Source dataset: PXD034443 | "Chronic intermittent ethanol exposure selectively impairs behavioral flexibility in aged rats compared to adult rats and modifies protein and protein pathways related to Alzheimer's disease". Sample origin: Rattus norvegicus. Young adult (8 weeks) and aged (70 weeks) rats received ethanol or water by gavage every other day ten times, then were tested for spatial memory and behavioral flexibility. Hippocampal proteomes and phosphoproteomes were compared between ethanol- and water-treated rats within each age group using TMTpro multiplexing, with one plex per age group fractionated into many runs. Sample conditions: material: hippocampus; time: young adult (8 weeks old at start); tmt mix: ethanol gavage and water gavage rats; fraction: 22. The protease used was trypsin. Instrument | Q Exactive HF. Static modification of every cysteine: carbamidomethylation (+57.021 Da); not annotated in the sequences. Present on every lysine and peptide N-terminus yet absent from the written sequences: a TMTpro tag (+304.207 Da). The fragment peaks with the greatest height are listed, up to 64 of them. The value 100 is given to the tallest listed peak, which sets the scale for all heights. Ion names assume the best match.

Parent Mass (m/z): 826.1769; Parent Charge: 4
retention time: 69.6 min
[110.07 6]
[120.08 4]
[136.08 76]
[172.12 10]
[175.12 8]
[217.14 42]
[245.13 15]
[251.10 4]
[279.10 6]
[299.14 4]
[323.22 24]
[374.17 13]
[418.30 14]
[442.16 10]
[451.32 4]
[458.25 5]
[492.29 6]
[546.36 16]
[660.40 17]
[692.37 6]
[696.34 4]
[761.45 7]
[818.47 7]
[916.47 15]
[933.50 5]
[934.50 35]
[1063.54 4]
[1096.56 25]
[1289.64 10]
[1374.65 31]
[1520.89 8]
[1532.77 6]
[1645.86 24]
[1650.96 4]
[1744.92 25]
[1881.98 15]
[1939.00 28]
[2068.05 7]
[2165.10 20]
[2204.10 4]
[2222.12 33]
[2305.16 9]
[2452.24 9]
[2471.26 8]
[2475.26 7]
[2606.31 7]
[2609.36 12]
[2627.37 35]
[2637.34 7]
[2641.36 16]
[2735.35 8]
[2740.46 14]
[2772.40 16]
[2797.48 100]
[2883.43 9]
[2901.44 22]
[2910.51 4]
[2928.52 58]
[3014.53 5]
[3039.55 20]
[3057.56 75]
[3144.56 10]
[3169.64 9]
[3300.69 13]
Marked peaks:
- y8, 934.50
- y20, 2222.12
- y17, 1939.00
- y15, 1744.92
- y14, 1645.86
- y19, 2165.10
- y16, 1881.98
- LEM internal, 374.17
- y11, 1289.64
- y21-H2O, 2305.16
- y25-H2O, 2735.35
- y1, 175.12
- y24-H2O, 2606.31
- y23-H2O, 2475.26
- y18, 2068.05
- y6, 692.37
- y13, 1532.77
- imm H, 110.07
- y4, 492.29
- y9, 1063.54
- y20-H2O, 2204.10
- imm F, 120.08
Best hit: MLEMGITGPEGHVLSRPEELEAEAVFR (near certain)
Chemical formula: C138[13C]7H234N36[15N]2O45S2 | Calculated mass: 3300.6807 Da | Matched intensity: 26% | Bonds covered: 14 of 26 | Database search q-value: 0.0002 | Source protein: Dihydropyrimidinase-related protein 3 (Dpysl3, Q62952) | Residues: 212-238 | Species: Rattus norvegicus | Observed mass: 3300.678 Da